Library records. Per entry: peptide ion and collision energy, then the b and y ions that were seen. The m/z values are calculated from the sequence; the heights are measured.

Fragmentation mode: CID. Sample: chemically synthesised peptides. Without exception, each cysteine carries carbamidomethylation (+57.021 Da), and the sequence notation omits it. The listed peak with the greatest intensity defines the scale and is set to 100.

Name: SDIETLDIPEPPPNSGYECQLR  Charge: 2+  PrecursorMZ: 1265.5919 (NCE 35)
(445.193 2) "b4"
(546.241 2) "b5"
(576.292 3) "y4"
(659.325 6) "b6"
(660.804 2) "y11^2"
(705.335 3) "y5"
(709.330 6) "y12^2"
(774.352 16) "b7"
(822.378 2) "y14^2"
(868.398 3) "y6"
(878.920 6) "y15^2"
(887.436 39) "b8"
(925.420 5) "y7"
(936.433 2) "y16^2"
(984.488 2) "b9"
(992.975 2) "y17^2"
(1012.452 4) "y8"
(1043.499 2) "y18^2"
(1113.531 16) "b10"
(1126.495 1) "y9"
(1164.562 2) "y20^2"
(1210.584 1) "b11"
(1222.076 3) "y21^2"
(1223.547 5) "y10"
(1320.600 6) "y11"
(1417.653 100) "y12"
(1518.732 2) "b14"
(1546.695 2) "y13"
(1605.764 2) "b15"
(1643.748 100) "y14"
(1756.832 6) "y15"
(1871.859 6) "y16"

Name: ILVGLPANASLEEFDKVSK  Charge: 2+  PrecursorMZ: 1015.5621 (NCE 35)
(333.213 1) "y3"
(383.265 12) "b4"
(461.308 8) "y4"
(496.349 14) "b5"
(547.790 2) "y9^2"
(576.335 2) "y5"
(664.439 1) "b7"
(683.846 5) "y12^2"
(719.365 2) "y13^2"
(723.404 6) "y6"
(767.891 64) "y14^2"
(778.482 2) "b8"
(824.433 12) "y15^2"
(849.519 6) "b9"
(852.446 26) "y7"
(898.993 2) "b17^2"
(902.478 44) "y17^2"
(936.551 1) "b10"
(942.509 7) "b18^2"
(959.020 5) "y18^2"
(981.489 8) "y8"
(1094.573 5) "y9"
(1178.678 2) "b12"
(1181.605 12) "y10"
(1252.642 10) "y11"
(1307.721 1) "b13"
(1366.685 8) "y12"
(1437.722 4) "y13"
(1454.789 1) "b14"
(1534.775 100) "y14"
(1569.816 4) "b15"
(1647.859 2) "y15"
(1697.911 1) "b16"
(1704.880 5) "y16"
(1796.979 4) "b17"
(1803.949 1) "y17"

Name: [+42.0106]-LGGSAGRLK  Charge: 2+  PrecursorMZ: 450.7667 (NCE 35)
(147.113 3) "y1"
(213.123 14) "b2"
(260.197 3) "y2"
(270.145 16) "b3"
(272.682 3) "y5^2"
(316.198 13) "y6^2"
(344.709 25) "y7^2"
(357.177 7) "b4"
(373.219 100) "y8^2"
(377.714 1) "b8^2"
(416.298 4) "y3"
(473.319 34) "y4"
(544.357 35) "y5"
(631.389 18) "y6"
(641.337 7) "b7"
(688.410 8) "y7"
(745.432 58) "y8"
(754.421 11) "b8"

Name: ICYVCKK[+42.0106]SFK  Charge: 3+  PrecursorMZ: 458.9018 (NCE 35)
(274.122 9) "b2"
(381.213 1) "y3"
(420.226 3) "y6^2"
(437.185 1) "b3"
(469.760 5) "y7^2"
(551.319 100) "y4"
(631.307 93) "y9^2"
(839.444 1) "y6"

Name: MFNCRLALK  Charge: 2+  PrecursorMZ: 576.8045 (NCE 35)
(260.197 14) "y2"
(279.116 9) "b2"
(300.713 3) "y5^2"
(331.234 8) "y3"
(380.729 1) "y6^2"
(393.159 6) "b3"
(411.691 3) "b6^2"
(437.750 18) "y7^2"
(444.318 8) "y4"
(447.210 7) "b7^2"
(503.752 10) "b8^2"
(511.284 35) "y8^2"
(553.190 4) "b4"
(600.419 6) "y5"
(709.291 10) "b5"
(760.450 16) "y6"
(822.375 13) "b6"
(874.493 43) "y7"
(893.412 63) "b7"
(1006.496 100) "b8"
(1021.561 7) "y8"

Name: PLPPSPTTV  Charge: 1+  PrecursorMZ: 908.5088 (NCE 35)
(417.234 1) "y4"
(492.282 2) "b5"
(601.319 1) "y6"
(698.372 100) "y7"
(791.430 3) "b8"

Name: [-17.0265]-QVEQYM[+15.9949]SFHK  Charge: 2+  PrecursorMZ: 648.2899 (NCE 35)
(211.108 9) "b2"
(284.172 13) "y2"
(340.150 23) "b3"
(414.689 2) "y6^2"
(431.240 11) "y3"
(468.209 34) "b4"
(478.718 20) "y7^2"
(518.272 63) "y4"
(543.240 28) "y8^2"
(592.774 1) "y9^2"
(631.272 49) "b5"
(665.308 54) "y5"
(778.308 17) "b6"
(828.371 100) "y6"
(865.340 3) "b7"
(956.429 16) "y7"
(1085.472 9) "y8"
(1149.467 39) "b9"

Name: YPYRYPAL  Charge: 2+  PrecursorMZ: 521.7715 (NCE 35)
(261.123 8) "b2"
(300.192 8) "y3"
(372.179 2) "b5^2"
(391.713 2) "y6^2"
(420.706 10) "b6^2"
(424.187 2) "b3"
(440.240 100) "y7^2"
(456.224 55) "b7^2"
(463.255 5) "y4"
(580.288 7) "b4"
(619.356 6) "y5"
(743.351 16) "b5"
(782.420 37) "y6"
(879.472 11) "y7"
(911.441 11) "b7"